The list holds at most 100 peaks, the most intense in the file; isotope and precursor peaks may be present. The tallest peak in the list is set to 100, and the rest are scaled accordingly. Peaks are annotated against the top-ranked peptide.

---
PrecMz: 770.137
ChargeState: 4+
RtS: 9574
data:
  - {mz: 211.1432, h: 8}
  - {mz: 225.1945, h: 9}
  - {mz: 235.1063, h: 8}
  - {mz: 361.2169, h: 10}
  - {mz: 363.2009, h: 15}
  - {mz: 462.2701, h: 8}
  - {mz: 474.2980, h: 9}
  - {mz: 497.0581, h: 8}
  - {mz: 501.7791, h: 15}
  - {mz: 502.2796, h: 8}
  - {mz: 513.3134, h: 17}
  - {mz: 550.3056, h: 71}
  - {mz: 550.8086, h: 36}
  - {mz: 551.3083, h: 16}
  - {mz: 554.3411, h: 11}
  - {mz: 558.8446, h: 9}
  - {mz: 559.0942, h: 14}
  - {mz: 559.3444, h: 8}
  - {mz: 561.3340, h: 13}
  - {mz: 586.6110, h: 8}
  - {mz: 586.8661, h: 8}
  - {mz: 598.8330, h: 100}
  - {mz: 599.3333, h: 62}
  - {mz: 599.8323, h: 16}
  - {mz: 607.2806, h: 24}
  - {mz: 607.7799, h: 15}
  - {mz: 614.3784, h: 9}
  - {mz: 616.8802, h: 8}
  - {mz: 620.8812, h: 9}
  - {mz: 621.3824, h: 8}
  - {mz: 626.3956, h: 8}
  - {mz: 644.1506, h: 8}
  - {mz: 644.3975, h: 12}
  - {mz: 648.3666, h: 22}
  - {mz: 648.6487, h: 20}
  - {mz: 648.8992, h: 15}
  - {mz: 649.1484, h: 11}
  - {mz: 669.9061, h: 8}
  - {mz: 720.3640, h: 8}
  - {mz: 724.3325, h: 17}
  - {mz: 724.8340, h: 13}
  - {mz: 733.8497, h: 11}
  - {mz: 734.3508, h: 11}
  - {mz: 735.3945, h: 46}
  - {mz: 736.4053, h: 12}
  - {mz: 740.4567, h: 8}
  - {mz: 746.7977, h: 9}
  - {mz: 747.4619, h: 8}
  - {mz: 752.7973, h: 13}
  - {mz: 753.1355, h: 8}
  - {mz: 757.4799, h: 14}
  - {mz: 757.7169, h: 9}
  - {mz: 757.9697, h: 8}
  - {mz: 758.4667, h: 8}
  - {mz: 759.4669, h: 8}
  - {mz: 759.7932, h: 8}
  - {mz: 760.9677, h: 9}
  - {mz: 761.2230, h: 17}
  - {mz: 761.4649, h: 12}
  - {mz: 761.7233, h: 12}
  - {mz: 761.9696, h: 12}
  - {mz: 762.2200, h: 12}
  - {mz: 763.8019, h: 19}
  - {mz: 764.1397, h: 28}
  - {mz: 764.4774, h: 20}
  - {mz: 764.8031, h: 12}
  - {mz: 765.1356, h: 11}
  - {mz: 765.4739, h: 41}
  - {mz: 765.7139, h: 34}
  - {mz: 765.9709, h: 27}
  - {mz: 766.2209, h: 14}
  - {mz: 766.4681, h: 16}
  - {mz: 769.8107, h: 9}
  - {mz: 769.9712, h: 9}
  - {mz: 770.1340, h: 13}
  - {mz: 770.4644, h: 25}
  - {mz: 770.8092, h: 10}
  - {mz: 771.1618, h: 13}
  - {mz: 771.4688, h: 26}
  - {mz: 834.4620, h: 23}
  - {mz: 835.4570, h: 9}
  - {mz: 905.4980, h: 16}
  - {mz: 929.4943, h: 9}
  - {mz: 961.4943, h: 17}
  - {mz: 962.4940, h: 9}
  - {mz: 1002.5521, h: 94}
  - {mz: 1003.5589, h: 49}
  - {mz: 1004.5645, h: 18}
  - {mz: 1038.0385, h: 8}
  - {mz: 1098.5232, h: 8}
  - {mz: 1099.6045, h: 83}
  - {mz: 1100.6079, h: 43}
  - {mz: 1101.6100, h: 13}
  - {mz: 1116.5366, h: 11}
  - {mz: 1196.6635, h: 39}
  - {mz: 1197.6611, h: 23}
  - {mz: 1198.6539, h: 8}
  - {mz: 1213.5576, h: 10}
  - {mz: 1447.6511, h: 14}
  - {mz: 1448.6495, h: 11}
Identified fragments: y3 361.2169 | y4 474.2980 | y5 561.3340 | y6 648.3666 | y7 735.3945 | y8 834.4620 | y9 905.4980 | y10 1002.5521 | y10++ 501.7791 | y11 1099.6045 | y11++ 550.3056 | y12 1196.6635 | y12++ 598.8330 | b2 235.1063 | b13 1447.6511 | b13++ 724.3325 | p++++ 770.1340 | internal PI 211.1432 | internal PPPA 363.2009 | internal PPPAV 462.2701 | y10++ isotope 502.2796 | y11++ isotope 550.8086 | y11++ 2nd isotope 551.3083 | y12++ isotope 599.3333 | y12++ 2nd isotope 599.8323 | b13++ isotope 724.8340 | y10 isotope 1003.5589 | y10 2nd isotope 1004.5645 | y11 isotope 1100.6079 | y11 2nd isotope 1101.6100 | y12 isotope 1197.6611 | y12 2nd isotope 1198.6539 | b13 isotope 1448.6495
Call: FSPIEEAKDVESDLASYPPPAVSSSLVSR
Reliability: very high
Alternative assignments: none close
Matched intensity: 52% | Bonds covered: 12 of 28 | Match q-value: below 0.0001 | Residues whose order the peaks leave open: F1-S2, P3-D13, L14-Y17, V27-R29

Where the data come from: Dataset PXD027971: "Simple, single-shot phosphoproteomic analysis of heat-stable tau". Organisms in this study: Macaca mulatta and Rattus norvegicus. Proteolytic enzyme: trypsin. Measured on Q Exactive.